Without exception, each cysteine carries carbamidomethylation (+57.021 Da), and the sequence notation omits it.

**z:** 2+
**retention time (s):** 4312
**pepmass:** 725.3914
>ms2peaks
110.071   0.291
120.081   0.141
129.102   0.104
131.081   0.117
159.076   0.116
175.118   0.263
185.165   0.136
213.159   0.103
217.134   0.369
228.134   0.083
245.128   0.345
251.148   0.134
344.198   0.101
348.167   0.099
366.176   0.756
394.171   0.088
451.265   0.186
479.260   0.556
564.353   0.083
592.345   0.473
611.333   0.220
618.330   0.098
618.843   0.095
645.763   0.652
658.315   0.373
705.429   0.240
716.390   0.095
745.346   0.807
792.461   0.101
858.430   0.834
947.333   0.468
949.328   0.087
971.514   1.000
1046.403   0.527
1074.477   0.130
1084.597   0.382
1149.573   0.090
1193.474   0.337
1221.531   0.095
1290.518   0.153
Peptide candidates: {"IDHLLLSPEAADR": "high"}
Calculated mass: 1448.7623 Da | Precursor mass error: +4.1 ppm | Share of listed intensity explained: 60% | Backbone bonds with an ion: 7 of 12 | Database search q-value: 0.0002 | Precursor neutral mass: 1448.768 Da | Residues the ladder does not order: I1-D2, P8-D12
Peak annotations:
175.118 y1
658.315 y6
745.346 y7
858.430 y8
971.514 y9
1084.597 y10
611.333 y11²⁺
366.176 b3
479.260 b4
592.345 b5
705.429 b6
792.461 b7
348.167 b3-H2O
451.265 a4
564.353 a5
251.148 HL internal
110.071 H immonium

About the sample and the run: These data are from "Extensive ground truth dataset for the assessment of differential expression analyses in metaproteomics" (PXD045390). Protease for the digest: trypsin. Acquisition details: instrument Orbitrap Exploris 480, fragmentation HCD.